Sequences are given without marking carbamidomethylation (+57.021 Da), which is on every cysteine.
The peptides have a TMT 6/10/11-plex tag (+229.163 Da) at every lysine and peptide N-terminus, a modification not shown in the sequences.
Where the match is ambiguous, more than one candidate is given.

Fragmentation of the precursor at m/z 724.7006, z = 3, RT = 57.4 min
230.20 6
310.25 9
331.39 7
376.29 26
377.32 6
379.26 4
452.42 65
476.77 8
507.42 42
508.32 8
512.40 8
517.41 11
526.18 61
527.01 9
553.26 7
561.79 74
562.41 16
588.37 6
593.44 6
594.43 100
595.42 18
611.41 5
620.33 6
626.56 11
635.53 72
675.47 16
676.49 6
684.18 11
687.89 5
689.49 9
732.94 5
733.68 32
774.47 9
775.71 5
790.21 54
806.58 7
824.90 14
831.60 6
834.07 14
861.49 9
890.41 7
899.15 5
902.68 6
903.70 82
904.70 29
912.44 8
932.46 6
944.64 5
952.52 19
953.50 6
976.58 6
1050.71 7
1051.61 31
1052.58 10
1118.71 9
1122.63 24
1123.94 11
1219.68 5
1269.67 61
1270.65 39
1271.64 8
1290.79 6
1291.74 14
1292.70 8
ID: FNECGDVAM(+15.99)PVISMK
Estimated probability: 99%
Could also be: none
Mods: oxidation on M9 | Elemental formula: C88[13C]8H156N20[15N]2O28S3 | Calculated mass: 2171.0831 Da | Mass error: -1.4 ppm | Explained intensity: 75% | Protein: DUF305 domain-containing protein (PECAL_6P08780, A0A8J2SZT5) | Taxon: Pelagomonas calceolata | Observed mass: 2171.080 Da | Residues whose order the peaks leave open: F1-E3, C4-D6
Peaks accounted for: y1 (376.29); y6++ (452.42); y2 (507.42); y2 isotope (508.32); y7++ or b7++ (526.18); b8++ or y8++ (561.79); y3 (594.43); y3 isotope (595.42); b3 (620.33); b9-H2O++ (626.56); b9++ (635.53); b10++ (684.18); y4-H2O (689.49); b11++ (733.68); b12++ (790.21); y5 (806.58); y6 (903.70); y6 isotope (904.70); b6 (952.52); b6 isotope (953.50); y7 (1050.71); b7 (1051.61); b7 isotope (1052.58); b8 (1122.63); b9 (1269.67); b9 isotope (1270.65)

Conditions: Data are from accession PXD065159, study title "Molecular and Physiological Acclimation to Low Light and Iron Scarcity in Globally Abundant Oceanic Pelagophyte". The sample was obtained from Pelagomonas calceolata. Cell pellets lysed, proteins reduced, alkylated, trypsin digested, C18 desalted, TMT10plex labelled with pooled reference channels, five sets fractionated by high-pH C18 and analysed on an LTQ Orbitrap Velos. Recorded for this sample: strain: CCMP1756; material: cells; medium: Aquil synthetic seawater; mixed conditions: iron replete, deplete and resupply at high and low light, day and night, plus pooled reference; fraction: 4. Proteins were subjected to digestion with trypsin. Peptides were fragmented with CID and the spectra were recorded on LTQ Orbitrap Velos. The fragment scans are low resolution (about ±0.5 m/z).